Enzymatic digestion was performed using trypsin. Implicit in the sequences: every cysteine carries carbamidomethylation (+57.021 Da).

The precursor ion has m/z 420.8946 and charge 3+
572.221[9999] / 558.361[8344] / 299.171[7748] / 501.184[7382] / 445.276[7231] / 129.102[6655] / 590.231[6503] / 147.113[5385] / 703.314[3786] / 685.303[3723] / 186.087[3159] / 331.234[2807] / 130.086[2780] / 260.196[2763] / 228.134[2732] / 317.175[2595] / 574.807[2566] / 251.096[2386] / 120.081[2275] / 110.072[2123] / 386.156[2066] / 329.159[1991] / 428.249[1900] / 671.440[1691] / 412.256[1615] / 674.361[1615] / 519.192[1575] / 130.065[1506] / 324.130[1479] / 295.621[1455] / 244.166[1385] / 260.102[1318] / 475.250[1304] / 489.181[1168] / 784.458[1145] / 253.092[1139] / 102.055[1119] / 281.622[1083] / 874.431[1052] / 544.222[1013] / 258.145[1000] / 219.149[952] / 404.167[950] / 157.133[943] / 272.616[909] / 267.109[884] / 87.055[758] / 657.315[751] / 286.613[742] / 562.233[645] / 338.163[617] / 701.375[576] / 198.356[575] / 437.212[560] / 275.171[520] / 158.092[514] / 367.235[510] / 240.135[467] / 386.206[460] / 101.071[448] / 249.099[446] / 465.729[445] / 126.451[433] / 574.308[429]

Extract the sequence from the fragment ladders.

Precursor record: m/z 420.8946 | charge 3+ | neutral mass 1259.662 Da.

y series, C-terminal residue first, counted from water plus a proton (19.018):
y1 147.113: +128.095 = K
y2 260.196: +113.083 = L/I
y3 331.234: +71.038 = A
y4 445.276: +114.042 = N
y5 558.361: +113.085 = L/I
y6 671.440: +113.079 = L/I
MH+ exceeds the last y ion by 589.23, corresponding to an unresolved gap

b-ion ladder, read starting at the N-terminus, from a single proton (1.007):
b2 267.109: +266.102 = a gap that may be E + H (this step gives no order)
b3 404.167: +137.058 = H
b4 519.192: +115.025 = D
b5 590.231: +71.039 = A
b6 703.314: +113.083 = L/I

So far the sequence reads {266.102}HDALLNALK, with masses in place of the unread parts. Read L as L or I.

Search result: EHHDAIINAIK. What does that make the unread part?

266.102 Da is EH, whose residues add up to 266.102.
Whole peptide: calculated 1259.662 Da, measured 1259.662.

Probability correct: 99%
Peak annotations: 87.055 -> immonium N; 102.055 -> a1; 110.072 -> immonium H; 129.102 -> y1-H2O; 130.086 -> y1-NH3; 147.113 -> y1; 158.092 -> int. NA-CO; 186.087 -> int. NA; 228.134 -> int. IN; 249.099 -> b2-H2O; 251.096 -> b4-H2O²⁺; 253.092 -> int. HD; 260.102 -> b4²⁺; 260.196 -> y2; 267.109 -> b2; 286.613 -> b5-H2O²⁺; 295.621 -> b5²⁺; 299.171 -> int. INA; 324.130 -> int. HDA; 331.234 -> y3; 386.156 -> b3-H2O; 404.167 -> b3; 412.256 -> int. AIIN; 428.249 -> y4-NH3; 437.212 -> int. HDAI; 445.276 -> y4; 465.729 -> b8²⁺; 501.184 -> b4-H2O; 519.192 -> b4; 558.361 -> y5; 562.233 -> a5; 572.221 -> b5-H2O; 590.231 -> b5; 671.440 -> y6; 685.303 -> b6-H2O; 703.314 -> b6